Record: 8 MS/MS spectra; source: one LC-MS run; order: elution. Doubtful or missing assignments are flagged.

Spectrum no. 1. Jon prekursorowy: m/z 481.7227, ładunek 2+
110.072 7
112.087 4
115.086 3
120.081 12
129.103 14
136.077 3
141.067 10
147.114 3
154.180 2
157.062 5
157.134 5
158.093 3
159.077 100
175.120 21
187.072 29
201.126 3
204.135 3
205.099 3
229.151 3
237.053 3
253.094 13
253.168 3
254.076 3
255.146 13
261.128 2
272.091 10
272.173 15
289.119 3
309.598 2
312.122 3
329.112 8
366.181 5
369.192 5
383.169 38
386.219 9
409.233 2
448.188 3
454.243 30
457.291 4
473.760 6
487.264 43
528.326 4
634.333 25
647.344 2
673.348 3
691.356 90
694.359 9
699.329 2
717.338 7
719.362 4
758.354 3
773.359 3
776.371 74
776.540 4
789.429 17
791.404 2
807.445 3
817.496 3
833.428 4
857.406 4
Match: no peptide assigned

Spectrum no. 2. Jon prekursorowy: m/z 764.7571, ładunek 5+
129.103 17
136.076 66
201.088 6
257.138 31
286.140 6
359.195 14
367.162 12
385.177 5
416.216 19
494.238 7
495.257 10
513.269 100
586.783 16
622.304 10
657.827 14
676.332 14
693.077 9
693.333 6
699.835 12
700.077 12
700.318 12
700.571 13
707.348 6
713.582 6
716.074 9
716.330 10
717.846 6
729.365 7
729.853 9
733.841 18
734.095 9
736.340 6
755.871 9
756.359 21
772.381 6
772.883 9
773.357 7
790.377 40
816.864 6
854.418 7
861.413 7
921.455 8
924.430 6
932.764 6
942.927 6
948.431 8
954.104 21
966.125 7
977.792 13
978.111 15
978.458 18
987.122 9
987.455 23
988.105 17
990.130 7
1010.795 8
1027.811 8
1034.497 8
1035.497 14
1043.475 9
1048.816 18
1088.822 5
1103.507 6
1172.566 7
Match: no confident match

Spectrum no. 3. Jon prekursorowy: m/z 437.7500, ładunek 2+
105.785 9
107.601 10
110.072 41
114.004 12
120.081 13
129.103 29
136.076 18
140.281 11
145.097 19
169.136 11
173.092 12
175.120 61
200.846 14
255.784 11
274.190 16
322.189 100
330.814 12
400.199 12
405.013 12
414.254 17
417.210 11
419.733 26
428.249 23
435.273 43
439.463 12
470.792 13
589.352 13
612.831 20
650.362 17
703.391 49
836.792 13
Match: no reliable match

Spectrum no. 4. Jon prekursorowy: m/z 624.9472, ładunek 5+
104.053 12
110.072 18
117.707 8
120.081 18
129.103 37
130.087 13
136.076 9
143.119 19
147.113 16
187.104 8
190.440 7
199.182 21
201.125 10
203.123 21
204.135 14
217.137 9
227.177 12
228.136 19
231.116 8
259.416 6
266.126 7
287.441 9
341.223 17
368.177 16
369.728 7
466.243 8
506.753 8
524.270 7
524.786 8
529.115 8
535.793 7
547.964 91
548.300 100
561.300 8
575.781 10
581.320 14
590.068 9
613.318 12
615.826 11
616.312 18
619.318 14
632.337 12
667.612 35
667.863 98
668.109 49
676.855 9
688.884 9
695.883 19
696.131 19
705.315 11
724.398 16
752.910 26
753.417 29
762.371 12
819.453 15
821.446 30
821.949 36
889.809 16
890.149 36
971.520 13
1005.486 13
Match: not identified

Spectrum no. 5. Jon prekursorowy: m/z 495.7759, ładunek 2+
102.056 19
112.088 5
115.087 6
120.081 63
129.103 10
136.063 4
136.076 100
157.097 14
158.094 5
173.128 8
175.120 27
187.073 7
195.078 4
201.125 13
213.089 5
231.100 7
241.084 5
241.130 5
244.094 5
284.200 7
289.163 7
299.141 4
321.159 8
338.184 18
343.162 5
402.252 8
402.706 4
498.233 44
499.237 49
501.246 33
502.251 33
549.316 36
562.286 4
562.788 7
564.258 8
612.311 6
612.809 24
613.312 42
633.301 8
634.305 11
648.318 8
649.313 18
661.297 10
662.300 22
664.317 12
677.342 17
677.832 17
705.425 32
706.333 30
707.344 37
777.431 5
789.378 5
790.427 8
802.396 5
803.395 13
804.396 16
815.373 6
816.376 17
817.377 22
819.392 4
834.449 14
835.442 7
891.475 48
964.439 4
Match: VGEGVFLNR, confident, 98%
Ions assigned:
102.056 19 [imm E]
112.088 5 [imm R-NH3]
115.087 6 [unknown]
120.081 63 [imm F]
129.103 10 [a2]
136.063 4 [unknown]
136.076 100 [unknown]
157.097 14 [b2]
158.094 5 [y1-NH3]
173.128 8 [unknown]
175.120 27 [y1]
187.073 7 [unknown]
195.078 4 [unknown]
201.125 13 [unknown]
213.089 5 [unknown]
231.100 7 [unknown]
241.084 5 [unknown]
241.130 5 [unknown]
244.094 5 [int(GEG)]
284.200 7 [unknown]
289.163 7 [y2]
299.141 4 [unknown]
321.159 8 [unknown]
338.184 18 [unknown]
343.162 5 [b4]
402.252 8 [y3]
402.706 4 [unknown]
498.233 44 [unknown]
499.237 49 [unknown]
501.246 33 [unknown]
502.251 33 [unknown]
549.316 36 [y4]
562.286 4 [unknown]
562.788 7 [unknown]
564.258 8 [unknown]
612.311 6 [unknown]
612.809 24 [unknown]
613.312 42 [unknown]
633.301 8 [unknown]
634.305 11 [unknown]
648.318 8 [unknown]
649.313 18 [unknown]
661.297 10 [unknown]
662.300 22 [unknown]
664.317 12 [unknown]
677.342 17 [unknown]
677.832 17 [unknown]
705.425 32 [unknown]
706.333 30 [unknown]
707.344 37 [unknown]
777.431 5 [unknown]
789.378 5 [unknown]
790.427 8 [unknown]
802.396 5 [unknown]
803.395 13 [unknown]
804.396 16 [unknown]
815.373 6 [unknown]
816.376 17 [unknown]
817.377 22 [unknown]
819.392 4 [unknown]
834.449 14 [y7]
835.442 7 [unknown]
891.475 48 [y8]
964.439 4 [unknown]

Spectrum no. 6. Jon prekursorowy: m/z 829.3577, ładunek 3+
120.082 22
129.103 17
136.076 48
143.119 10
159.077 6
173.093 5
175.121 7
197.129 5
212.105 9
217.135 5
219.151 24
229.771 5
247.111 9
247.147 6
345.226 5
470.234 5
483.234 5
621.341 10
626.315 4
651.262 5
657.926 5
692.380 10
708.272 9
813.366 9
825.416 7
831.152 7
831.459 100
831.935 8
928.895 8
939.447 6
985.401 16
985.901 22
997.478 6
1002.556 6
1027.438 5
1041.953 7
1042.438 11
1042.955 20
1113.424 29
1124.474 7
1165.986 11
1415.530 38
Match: unassigned

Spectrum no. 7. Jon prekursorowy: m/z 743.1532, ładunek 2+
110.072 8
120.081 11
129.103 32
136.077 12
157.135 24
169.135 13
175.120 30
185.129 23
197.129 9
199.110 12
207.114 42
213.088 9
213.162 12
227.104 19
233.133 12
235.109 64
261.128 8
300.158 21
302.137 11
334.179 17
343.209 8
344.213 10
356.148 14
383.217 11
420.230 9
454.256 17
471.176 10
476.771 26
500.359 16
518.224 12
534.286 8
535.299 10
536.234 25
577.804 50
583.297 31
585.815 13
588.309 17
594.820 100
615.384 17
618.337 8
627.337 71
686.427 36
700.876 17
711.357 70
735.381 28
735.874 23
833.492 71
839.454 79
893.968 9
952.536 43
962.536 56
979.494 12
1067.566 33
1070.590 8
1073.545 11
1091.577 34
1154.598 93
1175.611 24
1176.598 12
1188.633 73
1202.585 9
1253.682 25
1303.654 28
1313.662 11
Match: unidentified

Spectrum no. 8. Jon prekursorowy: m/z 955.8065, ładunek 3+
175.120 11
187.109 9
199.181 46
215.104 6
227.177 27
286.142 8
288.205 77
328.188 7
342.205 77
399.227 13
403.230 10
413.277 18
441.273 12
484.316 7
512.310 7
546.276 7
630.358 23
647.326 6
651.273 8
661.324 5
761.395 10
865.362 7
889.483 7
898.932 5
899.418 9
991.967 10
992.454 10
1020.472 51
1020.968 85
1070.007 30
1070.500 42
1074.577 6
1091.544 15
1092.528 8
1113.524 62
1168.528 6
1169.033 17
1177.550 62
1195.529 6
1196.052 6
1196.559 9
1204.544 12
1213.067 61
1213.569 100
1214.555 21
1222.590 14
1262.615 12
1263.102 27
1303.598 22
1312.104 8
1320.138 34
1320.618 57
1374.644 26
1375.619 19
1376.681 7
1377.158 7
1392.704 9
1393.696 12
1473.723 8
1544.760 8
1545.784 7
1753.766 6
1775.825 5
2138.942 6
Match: none found

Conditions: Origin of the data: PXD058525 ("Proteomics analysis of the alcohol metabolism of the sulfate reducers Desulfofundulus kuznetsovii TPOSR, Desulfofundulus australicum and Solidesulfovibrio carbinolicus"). Conditions of this sample: material: cells; genotype: wild type; treatment: electron donor: methanol; dose: 20 mM; medium: sulfate basal medium with cobalt and vitamin B12; time: mid-exponential phase. Peptides were generated by digestion with trypsin. Setup: Orbitrap Exploris 480, HCD.